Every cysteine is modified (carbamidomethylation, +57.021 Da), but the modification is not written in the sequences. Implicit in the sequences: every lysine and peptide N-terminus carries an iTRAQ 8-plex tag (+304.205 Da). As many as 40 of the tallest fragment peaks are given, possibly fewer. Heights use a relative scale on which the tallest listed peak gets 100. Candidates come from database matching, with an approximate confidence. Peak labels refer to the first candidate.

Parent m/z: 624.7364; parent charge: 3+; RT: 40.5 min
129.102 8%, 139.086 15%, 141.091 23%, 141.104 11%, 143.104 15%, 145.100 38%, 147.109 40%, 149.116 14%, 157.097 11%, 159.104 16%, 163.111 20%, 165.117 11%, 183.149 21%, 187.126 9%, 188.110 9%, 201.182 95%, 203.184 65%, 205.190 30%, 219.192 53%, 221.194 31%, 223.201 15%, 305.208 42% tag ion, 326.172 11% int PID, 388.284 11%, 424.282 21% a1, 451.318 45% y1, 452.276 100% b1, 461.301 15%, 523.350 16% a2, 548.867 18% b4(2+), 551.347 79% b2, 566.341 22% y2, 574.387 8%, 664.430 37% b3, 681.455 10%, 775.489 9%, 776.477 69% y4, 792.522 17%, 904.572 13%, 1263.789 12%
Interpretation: FVIKPIDK (0.99)
Elemental formula: C68[13C]21H150N19[15N]3O20
Mass error: -7.4 ppm
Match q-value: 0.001
Order taken from the database: P5-I6

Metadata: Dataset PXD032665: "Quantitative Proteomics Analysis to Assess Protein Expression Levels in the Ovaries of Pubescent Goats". The sample material stems from Capra hircus. Recorded for this sample: strain: Anhui white goat; material: ovary; itraq mix: prepubertal and pubertal ovaries. The sample was digested using trypsin. Mass spectrometer: Q Exactive HF.